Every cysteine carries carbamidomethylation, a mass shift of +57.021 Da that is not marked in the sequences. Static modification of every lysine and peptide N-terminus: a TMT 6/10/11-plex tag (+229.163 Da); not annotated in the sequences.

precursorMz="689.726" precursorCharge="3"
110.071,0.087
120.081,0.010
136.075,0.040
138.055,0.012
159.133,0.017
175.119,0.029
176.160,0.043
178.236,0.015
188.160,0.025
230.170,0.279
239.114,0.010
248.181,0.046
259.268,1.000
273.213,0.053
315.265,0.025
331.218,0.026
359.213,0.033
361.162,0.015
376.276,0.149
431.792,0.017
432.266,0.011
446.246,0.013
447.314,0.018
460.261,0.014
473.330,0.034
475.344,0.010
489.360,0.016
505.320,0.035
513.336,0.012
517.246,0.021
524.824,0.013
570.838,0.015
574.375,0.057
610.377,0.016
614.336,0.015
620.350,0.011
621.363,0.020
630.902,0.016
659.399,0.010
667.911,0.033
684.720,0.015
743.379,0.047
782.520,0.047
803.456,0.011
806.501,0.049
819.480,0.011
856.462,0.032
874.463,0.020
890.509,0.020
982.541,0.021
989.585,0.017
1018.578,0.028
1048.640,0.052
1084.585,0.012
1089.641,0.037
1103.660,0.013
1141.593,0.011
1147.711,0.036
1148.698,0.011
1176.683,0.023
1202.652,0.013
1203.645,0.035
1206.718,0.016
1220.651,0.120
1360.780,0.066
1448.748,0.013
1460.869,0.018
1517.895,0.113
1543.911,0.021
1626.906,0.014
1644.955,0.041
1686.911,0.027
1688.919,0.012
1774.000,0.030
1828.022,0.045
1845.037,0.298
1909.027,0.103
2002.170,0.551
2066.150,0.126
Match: ETM[Oxidation]AEIVGEEKK
Posterior probability: 90%
Alternatives: none in contention
Modifications: oxidation on M3
Formula: C81[13C]12H158N17[15N]3O29S
Explained intensity: 18%
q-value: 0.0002
Taxon: Bacillus subtilis
Measured neutral mass: 2066.156 Da
Order not shown by the fragments: A4-E5, G8-E9, E10-K11
Identified fragments: [(230.17, "tag ion"), (331.22, "a1"), (359.21, "b1"), (376.28, "y1"), (431.79, "y3^2"), (432.27, "a2"), (460.26, "b2"), (524.82, "y5^2"), (614.34, "b4-64"), (630.90, "y7^2"), (743.38, "b5-64"), (856.46, "b6-64"), (1048.64, "y5"), (1141.59, "b9-64"), (1147.71, "y6"), (1460.87, "y9"), (1543.91, "y10-64"), (1644.96, "y11-64")]

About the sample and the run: The origin of the sample is Bacillus subtilis PY79. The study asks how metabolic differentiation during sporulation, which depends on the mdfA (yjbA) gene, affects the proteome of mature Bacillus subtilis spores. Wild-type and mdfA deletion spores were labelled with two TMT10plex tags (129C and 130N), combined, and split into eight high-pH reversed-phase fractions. The sample: strain: PY79; material: mature spores; extract: high pH reversed-phase peptide fraction; fraction: 2. The peptides come from proteins digested with trypsin. Instrument = Orbitrap Fusion.